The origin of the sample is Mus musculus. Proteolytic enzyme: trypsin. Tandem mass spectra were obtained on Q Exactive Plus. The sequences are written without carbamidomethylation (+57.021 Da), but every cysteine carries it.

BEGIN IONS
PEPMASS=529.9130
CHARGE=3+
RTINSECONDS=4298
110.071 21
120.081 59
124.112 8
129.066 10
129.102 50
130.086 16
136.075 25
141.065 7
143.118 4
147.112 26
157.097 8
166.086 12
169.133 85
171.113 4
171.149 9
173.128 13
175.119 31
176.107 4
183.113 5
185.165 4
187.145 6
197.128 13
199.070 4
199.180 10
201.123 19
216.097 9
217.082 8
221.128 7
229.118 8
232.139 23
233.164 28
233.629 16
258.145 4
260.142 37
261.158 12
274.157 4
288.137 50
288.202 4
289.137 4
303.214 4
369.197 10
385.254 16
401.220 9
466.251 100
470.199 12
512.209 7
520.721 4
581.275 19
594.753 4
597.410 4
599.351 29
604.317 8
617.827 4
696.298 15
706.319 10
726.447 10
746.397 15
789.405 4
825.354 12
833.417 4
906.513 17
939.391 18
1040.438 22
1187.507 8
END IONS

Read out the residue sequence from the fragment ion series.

A neutral mass of 1586.717 Da follows from the precursor at m/z 529.9130 with charge 3+.

Series: y; read from: C-terminus; start: water plus a proton (19.018):
y1 175.119: +156.101 = R
y2 232.139: +57.020 = G
y3 369.197: +137.058 = H
y4 466.251: +97.054 = P
y5 581.275: +115.024 = D
y6 696.298: +115.023 = D
y7 825.354: +129.056 = E
y8 939.391: +114.037 = N
y9 1040.438: +101.047 = T
y10 1187.507: +147.069 = F
Delta mass, final y ion to intact peptide (MH+): 400.22 = a gap that this step does not resolve

b ladder as read from the N-terminus, with a proton (1.007) as the base:
b? 157.097: +156.090 = a gap consistent with R, or G + V
b? 288.137: +131.040 = M
b? 401.220: +113.083 = L/I

These singly charged ions give only part of the sequence: (156.090 Da)MLFTNEDDPHGR. L stands for leucine or isoleucine, which have the same mass.

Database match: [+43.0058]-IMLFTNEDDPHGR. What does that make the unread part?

[+43.0058]-I accounts for the 156.090 gap (calc. 156.090).
Its calculated mass is 1586.715 Da, and the precursor gives 1586.717.

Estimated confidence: probable
Assigned peaks:
110.071	H immonium
120.081	F immonium
129.102	a1
157.097	b1
175.119	y1
216.097	internal TN
232.139	y2
233.164	internal LF-CO
233.629	y4++
260.142	a2
261.158	internal LF
288.137	b2
369.197	y3
401.220	b3
466.251	y4
470.199	y8++
512.209	y9-NH3++
520.721	y9++
581.275	y5
696.298	y6
825.354	y7
939.391	y8
1040.438	y9
1187.507	y10